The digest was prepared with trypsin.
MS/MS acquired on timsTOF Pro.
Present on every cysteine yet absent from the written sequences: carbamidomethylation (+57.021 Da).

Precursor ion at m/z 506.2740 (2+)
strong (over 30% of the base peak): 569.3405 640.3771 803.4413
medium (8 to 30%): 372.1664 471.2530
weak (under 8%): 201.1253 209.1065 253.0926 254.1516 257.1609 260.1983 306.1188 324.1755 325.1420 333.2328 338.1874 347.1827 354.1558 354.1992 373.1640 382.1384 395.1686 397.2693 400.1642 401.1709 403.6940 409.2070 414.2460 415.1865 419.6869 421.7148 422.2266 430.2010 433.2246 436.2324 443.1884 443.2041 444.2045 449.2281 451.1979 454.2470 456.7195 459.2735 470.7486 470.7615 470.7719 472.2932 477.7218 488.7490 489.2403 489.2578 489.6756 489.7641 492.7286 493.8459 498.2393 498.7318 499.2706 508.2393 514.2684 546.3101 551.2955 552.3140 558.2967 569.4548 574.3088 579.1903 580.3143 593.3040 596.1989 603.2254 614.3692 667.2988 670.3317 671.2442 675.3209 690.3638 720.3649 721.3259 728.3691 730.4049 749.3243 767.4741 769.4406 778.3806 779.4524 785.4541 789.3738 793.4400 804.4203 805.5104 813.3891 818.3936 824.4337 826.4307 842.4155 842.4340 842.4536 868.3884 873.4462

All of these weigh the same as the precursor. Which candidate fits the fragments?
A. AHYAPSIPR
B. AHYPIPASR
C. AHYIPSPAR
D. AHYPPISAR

Which one? A, AHYAPSIPR.

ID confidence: 0.99
Peak assignments: 569.3405: y5; 640.3771: y6; 803.4413: y7; 470.7486: y8^2+; 209.1065: b2; 372.1664: b3; 443.2041: b4; 552.3140: y5-NH3; 354.1558: b3-H2O; 201.1253: internal SI